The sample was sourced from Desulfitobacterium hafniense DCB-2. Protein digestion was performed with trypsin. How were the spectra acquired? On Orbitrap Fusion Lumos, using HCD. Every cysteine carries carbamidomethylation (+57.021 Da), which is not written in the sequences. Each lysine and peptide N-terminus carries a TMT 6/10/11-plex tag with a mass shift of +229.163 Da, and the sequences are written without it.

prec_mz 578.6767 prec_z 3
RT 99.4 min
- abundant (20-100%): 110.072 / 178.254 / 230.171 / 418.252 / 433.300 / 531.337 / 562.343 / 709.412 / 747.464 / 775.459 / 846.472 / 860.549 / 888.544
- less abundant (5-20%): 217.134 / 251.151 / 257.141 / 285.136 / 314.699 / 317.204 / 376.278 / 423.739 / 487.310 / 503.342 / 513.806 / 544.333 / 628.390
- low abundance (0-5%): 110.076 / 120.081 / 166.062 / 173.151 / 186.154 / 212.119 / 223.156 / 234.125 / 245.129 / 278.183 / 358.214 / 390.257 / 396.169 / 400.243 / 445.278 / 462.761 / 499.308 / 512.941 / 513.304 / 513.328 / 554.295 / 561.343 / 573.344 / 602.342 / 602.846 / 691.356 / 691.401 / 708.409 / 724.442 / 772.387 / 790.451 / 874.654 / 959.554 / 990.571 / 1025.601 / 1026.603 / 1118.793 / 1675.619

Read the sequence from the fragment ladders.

Precursor m/z 578.6767, charge 3+, neutral mass 1733.008 Da.

In the y series, reading runs from the C-terminus and begins at water plus a proton (19.018):
y1 376.278: +357.260 = K(+229.16)
y2 433.300: +57.022 = G
y3 562.343: +129.043 = E
y4 709.412: +147.069 = F
y5 846.472: +137.060 = H
y6 959.554: +113.082 = L/I
From the last y ion to the whole peptide (MH+): 774.46 = an unread stretch

b series, N-terminal end first, starting from the mass of a proton (1.007):
b1 317.204: +316.197 = S with the terminal +229.16
b2 418.252: +101.048 = T
b3 531.337: +113.085 = L/I
b4 628.390: +97.053 = P
b5 775.459: +147.069 = F
b6 888.544: +113.085 = L/I
b7 1025.601: +137.057 = H

Match: STLPFLHFEGK, calculated mass 1732.992 Da. Telling L from I takes more than these masses.

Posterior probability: 0.99
Matched peaks:
- Imm-H, 110.07
- b3, 531.34
- y4, 709.41
- b5, 775.46
- y3, 562.34
- b6, 888.54
- y2, 433.30
- cleaved tag, 230.17
- a5, 747.46
- b2, 418.25
- y5, 846.47
- a6, 860.55
- y5 2+, 423.74
- int. HF-CO, 257.14
- int. HF, 285.14
- a3, 503.34
- b4, 628.39
- y1, 376.28
- b1, 317.20
- int. PF-CO, 217.13
- int. LH, 251.15
- y3-H2O, 544.33
- int. PF, 245.13
- Imm-F, 120.08
- y6, 959.55
- b3-H2O, 513.33
- y8 2+ iso1, 602.85
- b7 2+, 513.30
- int. LH-CO, 223.16
- a2, 390.26
- y8 2+, 602.34
- int. LPF, 358.21
- b7 iso1, 1026.60
- y4-H2O, 691.40
- b7, 1025.60
- b2-H2O, 400.24